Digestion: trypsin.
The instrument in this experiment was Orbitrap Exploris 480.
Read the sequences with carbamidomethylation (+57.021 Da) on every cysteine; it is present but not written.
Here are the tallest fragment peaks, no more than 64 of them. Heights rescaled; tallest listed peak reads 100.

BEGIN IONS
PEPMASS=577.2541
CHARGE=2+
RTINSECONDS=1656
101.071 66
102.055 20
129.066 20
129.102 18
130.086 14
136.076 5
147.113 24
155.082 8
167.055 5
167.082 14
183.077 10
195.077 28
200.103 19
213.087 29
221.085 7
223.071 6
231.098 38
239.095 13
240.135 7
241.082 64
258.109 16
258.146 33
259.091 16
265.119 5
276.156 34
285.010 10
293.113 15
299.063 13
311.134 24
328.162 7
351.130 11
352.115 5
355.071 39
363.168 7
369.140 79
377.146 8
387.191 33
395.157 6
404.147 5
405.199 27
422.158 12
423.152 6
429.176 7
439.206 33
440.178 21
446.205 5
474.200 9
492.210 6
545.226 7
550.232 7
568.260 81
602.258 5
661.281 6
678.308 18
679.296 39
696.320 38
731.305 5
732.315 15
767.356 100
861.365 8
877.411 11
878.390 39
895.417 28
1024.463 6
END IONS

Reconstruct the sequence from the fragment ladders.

Precursor: m/z 577.2541; charge: 2+; neutral mass: 1152.494 Da.

From the C-terminus, the y series, with water plus one proton (19.018) as its origin:
y1 147.113: +128.095 = K
y2 276.156: +129.043 = E
y3 405.199: +129.043 = E
y4 568.260: +163.061 = Y
y5 696.320: +128.060 = Q
y6 767.356: +71.036 = A
y7 895.417: +128.061 = Q
y8 1024.463: +129.046 = E
MH+ - last y ion: 129.04 = E

It matches EEQAQYEEK, which is 1152.493 Da by calculation.

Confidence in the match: 99%
Matched peaks:
101.071 immonium Q
102.055 a1
129.102 y1-H2O
130.086 y1-NH3
136.076 immonium Y
147.113 y1
200.103 QA internal
231.098 a2
241.082 b2-H2O
258.109 EQ internal
258.146 y2-H2O
259.091 b2
265.119 YE-CO internal
276.156 y2
293.113 YE internal
328.162 QAQ internal
363.168 AQY internal
369.140 b3-H2O
387.191 y3-H2O
404.147 YEE-H2O internal
405.199 y3
422.158 YEE internal
439.206 y7-H2O++
440.178 b4-H2O
492.210 AQYE internal
568.260 y4
678.308 y5-H2O
679.296 y5-NH3
696.320 y5
731.305 b6-H2O
767.356 y6
877.411 y7-H2O
878.390 y7-NH3
895.417 y7
1024.463 y8